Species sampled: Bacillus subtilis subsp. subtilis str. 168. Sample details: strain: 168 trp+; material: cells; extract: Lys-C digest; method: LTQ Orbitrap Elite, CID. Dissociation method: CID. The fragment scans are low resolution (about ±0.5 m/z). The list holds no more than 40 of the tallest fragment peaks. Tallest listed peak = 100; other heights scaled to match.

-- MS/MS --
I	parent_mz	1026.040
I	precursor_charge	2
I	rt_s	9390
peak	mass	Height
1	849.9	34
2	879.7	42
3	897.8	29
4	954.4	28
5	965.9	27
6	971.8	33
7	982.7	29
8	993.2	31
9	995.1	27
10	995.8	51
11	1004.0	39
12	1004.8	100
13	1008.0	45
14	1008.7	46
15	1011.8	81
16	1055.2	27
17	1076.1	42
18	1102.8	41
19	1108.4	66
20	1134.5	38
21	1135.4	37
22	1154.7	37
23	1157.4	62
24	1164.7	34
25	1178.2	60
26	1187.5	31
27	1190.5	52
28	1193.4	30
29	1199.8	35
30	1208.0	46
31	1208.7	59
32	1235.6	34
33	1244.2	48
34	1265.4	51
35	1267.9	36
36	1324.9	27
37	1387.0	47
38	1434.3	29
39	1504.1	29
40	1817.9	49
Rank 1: [Carbamyl]-MNILLVC[Carbamidomethyl]AAGMSTSLLVSK
Confidence: 40%
Observed mass: 2050.065 Da
Ions assigned:
965.9  y9
1164.7  y12
1324.9  y13
1817.9  b17